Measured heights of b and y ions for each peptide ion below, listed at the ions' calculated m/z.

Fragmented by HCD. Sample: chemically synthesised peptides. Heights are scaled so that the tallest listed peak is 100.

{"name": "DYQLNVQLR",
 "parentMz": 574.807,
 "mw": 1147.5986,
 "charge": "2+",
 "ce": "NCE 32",
 "peaks": [[175.119,21,"y1"],[279.098,26,"b2"],[288.203,14,"y2"],[407.156,22,"b3"],[416.262,24,"y3"],[515.330,20,"y4"],[520.240,4,"b4"],[629.373,75,"y5"],[733.352,3,"b6"],[742.457,100,"y6"],[870.516,46,"y7"]]}

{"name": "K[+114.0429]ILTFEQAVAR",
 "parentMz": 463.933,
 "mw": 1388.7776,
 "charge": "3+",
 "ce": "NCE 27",
 "peaks": [[173.116,2,"y3^2"],[175.119,14,"y1"],[208.634,2,"y4^2"],[246.156,32,"y2"],[272.664,4,"y5^2"],[285.684,2,"b4^2"],[337.185,1,"y6^2"],[345.224,55,"y3"],[356.229,10,"b2"],[410.719,1,"y7^2"],[416.262,100,"y4"],[423.740,10,"b6^2"],[461.243,2,"y8^2"],[469.313,15,"b3"],[487.769,3,"b7^2"],[523.287,2,"b8^2"],[544.320,79,"y5"],[570.361,39,"b4"],[673.363,22,"y6"],[717.429,52,"b5"],[820.431,5,"y7"],[846.472,22,"b6"],[921.479,3,"y8"],[974.531,3,"b7"],[1045.568,2,"b8"]]}

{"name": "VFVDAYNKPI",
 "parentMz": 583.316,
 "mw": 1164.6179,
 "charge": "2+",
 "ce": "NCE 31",
 "peaks": [[229.155,36,"y2"],[247.144,100,"b2"],[346.213,6,"b3"],[357.250,17,"y3"],[461.239,4,"b4"],[471.293,8,"y4"],[532.277,2,"b5"],[634.356,10,"y5"],[695.340,2,"b6"],[705.393,14,"y6"],[820.420,29,"y7"],[919.488,31,"y8"],[1066.557,6,"y9"]]}

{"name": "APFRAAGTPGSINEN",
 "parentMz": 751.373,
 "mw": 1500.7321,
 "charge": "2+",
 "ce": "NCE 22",
 "peaks": [[133.061,3,"y1"],[169.097,2,"b2"],[262.103,12,"y2"],[316.166,2,"b3"],[376.146,38,"y3"],[472.267,5,"b4"],[489.230,7,"y4"],[507.262,3,"b11^2"],[543.304,5,"b5"],[563.804,5,"b12^2"],[576.262,3,"y5"],[614.341,20,"b6"],[620.825,19,"b13^2"],[633.284,2,"y6"],[667.328,3,"y13^2"],[671.362,13,"b7"],[685.347,87,"b14^2"],[715.855,6,"y14^2"],[730.337,100,"y7"],[772.410,99,"b8"],[831.384,4,"y8"],[888.406,7,"y9"],[926.484,4,"b10"],[959.443,2,"y10"],[1013.516,8,"b11"],[1030.480,1,"y11"],[1126.600,25,"b12"],[1186.581,1,"y12"],[1240.643,8,"b13"],[1369.686,1,"b14"]]}

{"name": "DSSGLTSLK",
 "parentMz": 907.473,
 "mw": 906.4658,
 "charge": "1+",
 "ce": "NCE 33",
 "peaks": [[147.113,38,"y1"],[203.066,11,"b2"],[260.197,28,"y2"],[290.098,4,"b3"],[347.120,52,"b4"],[347.229,85,"y3"],[448.277,100,"y4"],[460.204,51,"b5"],[561.251,28,"b6"],[561.361,16,"y5"],[618.382,25,"y6"],[648.284,18,"b7"],[705.414,20,"y7"],[761.368,5,"b8"],[792.446,36,"y8"]]}

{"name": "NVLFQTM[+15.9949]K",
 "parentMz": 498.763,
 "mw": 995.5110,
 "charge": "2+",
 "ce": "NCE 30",
 "peaks": [[147.113,3,"y1"],[214.119,64,"b2"],[294.148,12,"y2"],[327.203,17,"b3"],[335.665,2,"y5^2"],[392.207,5,"y6^2"],[395.196,28,"y3"],[523.254,16,"y4"],[670.323,65,"y5"],[783.407,100,"y6"]]}

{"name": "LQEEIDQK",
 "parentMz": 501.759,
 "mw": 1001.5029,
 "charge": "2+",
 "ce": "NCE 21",
 "peaks": [[147.113,3,"y1"],[242.150,62,"b2"],[275.171,16,"y2"],[371.193,8,"b3"],[390.198,9,"y3"],[445.217,17,"y7^2"],[500.235,6,"b4"],[503.282,7,"y4"],[613.319,3,"b5"],[632.325,13,"y5"],[728.346,9,"b6"],[761.368,100,"y6"],[856.405,1,"b7"],[889.426,7,"y7"]]}

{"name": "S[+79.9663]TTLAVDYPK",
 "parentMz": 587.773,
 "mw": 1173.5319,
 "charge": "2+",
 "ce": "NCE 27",
 "peaks": [[147.113,6,"y1"],[244.166,39,"y2"],[269.053,12,"b2"],[370.101,11,"b3"],[403.226,2,"y7^2"],[407.229,33,"y3"],[483.185,4,"b4"],[522.256,19,"y4"],[554.222,2,"b5"],[621.324,37,"y5"],[692.361,100,"y6"],[805.445,37,"y7"],[906.493,22,"y8"]]}

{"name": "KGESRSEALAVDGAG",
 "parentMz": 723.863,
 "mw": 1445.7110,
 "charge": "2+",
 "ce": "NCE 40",
 "peaks": [[147.076,42,"y2"],[186.124,10,"b2"],[204.098,13,"y3"],[315.166,17,"b3"],[319.125,10,"y4"],[387.691,22,"b7^2"],[402.198,4,"b4"],[418.193,4,"y5"],[423.209,86,"b8^2"],[479.751,99,"b9^2"],[489.230,3,"y6"],[515.270,100,"b10^2"],[558.299,14,"b5"],[564.804,12,"b11^2"],[602.314,2,"y7"],[622.318,15,"b12^2"],[645.331,6,"b6"],[650.828,5,"b13^2"],[774.374,38,"b7"],[802.394,11,"y9"],[845.411,68,"b8"],[958.495,53,"b9"],[1029.532,93,"b10"],[1128.601,11,"b11"],[1132.559,2,"y12"],[1243.628,13,"b12"],[1300.649,5,"b13"],[1318.623,6,"y14"]]}

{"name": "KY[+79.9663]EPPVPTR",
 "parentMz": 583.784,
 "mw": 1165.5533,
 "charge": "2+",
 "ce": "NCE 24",
 "peaks": [[175.119,6,"y1"],[372.132,15,"b2"],[373.219,42,"y3"],[501.174,61,"b3"],[569.341,14,"y5"],[598.227,7,"b4"],[666.393,100,"y6"],[794.348,40,"b6"],[795.436,19,"y7"],[992.449,3,"b8"],[1038.466,42,"y8"]]}

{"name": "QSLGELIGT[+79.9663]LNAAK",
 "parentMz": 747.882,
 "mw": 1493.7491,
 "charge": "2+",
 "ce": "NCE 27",
 "peaks": [[147.113,29,"y1"],[216.098,28,"b2"],[218.150,14,"y2"],[329.182,27,"b3"],[386.203,13,"b4"],[403.230,21,"y4"],[515.246,20,"b5"],[516.314,16,"y5"],[628.330,24,"b6"],[741.414,34,"b7"],[754.349,100,"y7"],[867.434,78,"y8"],[980.518,71,"y9"],[1166.582,58,"y11"],[1279.666,24,"y12"]]}

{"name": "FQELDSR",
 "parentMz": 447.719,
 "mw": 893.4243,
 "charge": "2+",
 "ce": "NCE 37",
 "peaks": [[175.119,10,"y1"],[262.151,100,"y2"],[276.134,10,"b2"],[377.178,12,"y3"],[405.177,2,"b3"],[490.262,15,"y4"],[619.305,36,"y5"],[747.363,9,"y6"]]}

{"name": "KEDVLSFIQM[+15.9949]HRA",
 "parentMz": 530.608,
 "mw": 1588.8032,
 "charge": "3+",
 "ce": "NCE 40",
 "peaks": [[192.111,12,"y3^2"],[246.156,43,"y2"],[258.145,21,"b2"],[265.629,7,"y4^2"],[329.658,10,"y5^2"],[336.682,12,"b6^2"],[373.172,26,"b3"],[383.215,93,"y3"],[386.200,7,"y6^2"],[459.734,10,"y7^2"],[472.240,40,"b4"],[503.250,10,"y8^2"],[530.250,55,"y4"],[559.792,10,"y9^2"],[585.324,26,"b5"],[609.327,7,"y10^2"],[658.309,100,"y5"],[672.356,52,"b6"],[771.393,36,"y6"],[819.425,50,"b7"],[918.461,14,"y7"],[1005.493,17,"y8"],[1118.578,7,"y9"]]}

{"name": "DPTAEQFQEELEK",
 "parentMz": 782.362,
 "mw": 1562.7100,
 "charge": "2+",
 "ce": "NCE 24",
 "peaks": [[147.113,18,"y1"],[213.087,23,"b2"],[276.155,20,"y2"],[314.135,53,"b3"],[385.172,35,"b4"],[389.239,20,"y3"],[514.214,51,"b5"],[518.282,19,"y4"],[525.759,2,"y8^2"],[590.280,4,"y9^2"],[625.799,3,"y10^2"],[642.273,31,"b6"],[647.325,25,"y5"],[676.322,17,"y11^2"],[724.849,38,"y12^2"],[775.383,36,"y6"],[789.341,21,"b7"],[917.400,10,"b8"],[922.452,68,"y7"],[1046.443,9,"b9"],[1050.510,65,"y8"],[1175.485,11,"b10"],[1179.553,100,"y9"],[1250.590,62,"y10"],[1288.569,7,"b11"],[1351.638,26,"y11"],[1417.612,7,"b12"]]}